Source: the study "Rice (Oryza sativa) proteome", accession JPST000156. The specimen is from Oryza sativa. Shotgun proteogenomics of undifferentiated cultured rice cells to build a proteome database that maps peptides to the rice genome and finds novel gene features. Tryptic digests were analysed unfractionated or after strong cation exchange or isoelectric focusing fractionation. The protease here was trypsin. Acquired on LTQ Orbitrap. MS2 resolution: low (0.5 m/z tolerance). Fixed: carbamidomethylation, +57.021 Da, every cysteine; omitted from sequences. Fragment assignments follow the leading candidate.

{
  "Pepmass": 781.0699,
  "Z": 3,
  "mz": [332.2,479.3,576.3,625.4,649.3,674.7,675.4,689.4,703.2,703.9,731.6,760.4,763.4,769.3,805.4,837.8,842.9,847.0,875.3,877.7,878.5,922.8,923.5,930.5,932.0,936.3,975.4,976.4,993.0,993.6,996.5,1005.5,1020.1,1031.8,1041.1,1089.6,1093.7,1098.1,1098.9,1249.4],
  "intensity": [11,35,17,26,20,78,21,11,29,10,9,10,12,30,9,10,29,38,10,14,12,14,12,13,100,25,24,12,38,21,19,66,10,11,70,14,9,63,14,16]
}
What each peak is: 332.2 [y3]; 479.3 [y4]; 649.3 [y6]; 936.3 [y9]; 993.6 [y10]; 769.3 [b7]; 1249.4 [b11]; 625.4 [b11^2+]; 674.7 [b12^2+]; 847.0 [b16^2+]; 875.3 [b17^2+]; 932.0 [b18^2+]; 1005.5 [b19^2+]; 1041.1 [b20^2+]; 1098.1 [b21^2+]; 760.4 [y7-H2O]; 975.4 [y10-H2O]; 703.2 [b13^2+ or y20^3+]; 976.4 [y10-H2O M+1]
Possible identities:
1. AYNPHSVLYGFVGGTEGLFANK, very high
Modified residues: none
Chemical formula: C109H157N27O31
Bond coverage: 10 of 21
Measured neutral mass: 2340.188 Da
Order not fixed by the main ion series: A1-V7, L8-F11, G14-E16